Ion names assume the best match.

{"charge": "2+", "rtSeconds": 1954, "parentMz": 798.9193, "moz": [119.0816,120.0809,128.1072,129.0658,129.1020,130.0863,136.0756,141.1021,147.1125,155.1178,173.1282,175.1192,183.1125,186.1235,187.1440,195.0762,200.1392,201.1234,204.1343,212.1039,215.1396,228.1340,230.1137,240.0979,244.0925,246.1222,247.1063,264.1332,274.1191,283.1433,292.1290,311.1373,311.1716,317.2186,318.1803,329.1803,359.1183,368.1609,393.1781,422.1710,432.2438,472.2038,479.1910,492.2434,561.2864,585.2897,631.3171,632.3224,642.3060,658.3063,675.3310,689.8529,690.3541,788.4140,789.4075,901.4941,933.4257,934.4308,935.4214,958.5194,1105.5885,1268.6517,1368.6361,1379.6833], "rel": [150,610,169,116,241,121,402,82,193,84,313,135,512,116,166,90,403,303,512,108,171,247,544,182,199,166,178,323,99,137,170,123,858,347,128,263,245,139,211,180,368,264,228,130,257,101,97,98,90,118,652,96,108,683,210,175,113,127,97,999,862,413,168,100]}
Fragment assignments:
y1 147.11
y2 204.13
y3 317.22
y4 432.24
y5 561.29
y6 675.33
y7 788.41
y8 901.49
y9 958.52
y10 1105.59
y11 1268.65
b2 201.12
b3 329.18
b4 492.24
y1-18 129.10
y1-17 130.09
y2-18 186.12
y6-17 658.31
y12-17 1379.68
y12-18^2+ 689.85
b2-18 183.11
b3-18 311.17
a2 173.13
int LN-28 200.14
int TQ-18 212.10
int LN 228.13
int TQ 230.11
int NE 244.09
int QY-28 264.13
int YF-28 283.14
int QY 292.13
int YF 311.14
int FGL 318.18
int NED 359.12
int YFG 368.16
int TQY 393.18
int LNED 472.20
imm(F) 120.08
imm(Y) 136.08
y12-18^2+ M+1 690.35
Call: VTQYFGLLNEDLGK
Probability: 0.99
Next best: -
PTMs: none
Error: +2.8 ppm
Intensity explained: 80%
Bond coverage: 12 of 13
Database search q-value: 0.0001
Protein's organism: Saccharomyces cerevisiae
Measured neutral mass: 1595.824 Da
Stretches of unproven order: V1-T2

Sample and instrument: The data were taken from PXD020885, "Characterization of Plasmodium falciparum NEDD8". Species: Saccharomyces cerevisiae. Peptides were produced with trypsin as the protease. Spectra from Q Exactive HF, fragmentation method HCD.